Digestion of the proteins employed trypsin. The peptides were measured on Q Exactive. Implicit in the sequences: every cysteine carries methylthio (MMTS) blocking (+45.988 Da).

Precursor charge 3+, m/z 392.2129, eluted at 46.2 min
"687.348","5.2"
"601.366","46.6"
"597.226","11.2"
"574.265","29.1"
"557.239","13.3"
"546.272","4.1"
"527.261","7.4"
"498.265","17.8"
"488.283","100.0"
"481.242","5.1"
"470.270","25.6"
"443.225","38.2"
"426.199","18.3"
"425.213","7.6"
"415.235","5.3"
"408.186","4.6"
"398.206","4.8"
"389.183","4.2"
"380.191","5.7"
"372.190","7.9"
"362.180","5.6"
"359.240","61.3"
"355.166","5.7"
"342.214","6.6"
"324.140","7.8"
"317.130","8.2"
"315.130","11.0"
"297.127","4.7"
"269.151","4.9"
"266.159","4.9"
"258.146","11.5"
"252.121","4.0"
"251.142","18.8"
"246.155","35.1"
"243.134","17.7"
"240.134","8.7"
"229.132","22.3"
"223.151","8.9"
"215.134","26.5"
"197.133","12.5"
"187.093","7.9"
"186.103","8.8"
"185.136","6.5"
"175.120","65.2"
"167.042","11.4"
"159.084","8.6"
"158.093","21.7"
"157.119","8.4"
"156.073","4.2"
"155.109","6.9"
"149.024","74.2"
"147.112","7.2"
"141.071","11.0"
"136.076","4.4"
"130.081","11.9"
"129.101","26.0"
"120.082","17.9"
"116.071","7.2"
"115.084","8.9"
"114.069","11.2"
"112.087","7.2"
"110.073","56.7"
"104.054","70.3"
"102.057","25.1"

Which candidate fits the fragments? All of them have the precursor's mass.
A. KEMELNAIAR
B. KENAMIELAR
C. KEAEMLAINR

KENAMIELAR, choice B. Looking at matched b and y ions, we get 5 for A, 10 for B and 2 for C.

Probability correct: 0.99
Assignments: {"imm E": 102.057, "imm M": 104.054, "imm R-NH3": 112.087, "y1-NH3": 158.093, "y1": 175.120, "y2-NH3": 229.132, "b2-H2O": 240.134, "internal IE": 243.134, "y2": 246.155, "b2": 258.146, "internal ENA": 315.130, "internal NAM": 317.130, "y3-NH3": 342.214, "b3-NH3": 355.166, "y3": 359.240, "b3": 372.190, "b4-H2O": 425.213, "b4-NH3": 426.199, "b4": 443.225, "y4-H2O": 470.270, "y4": 488.283, "a5": 546.272, "b5-NH3": 557.239, "b5": 574.265, "y5": 601.366, "b6": 687.348}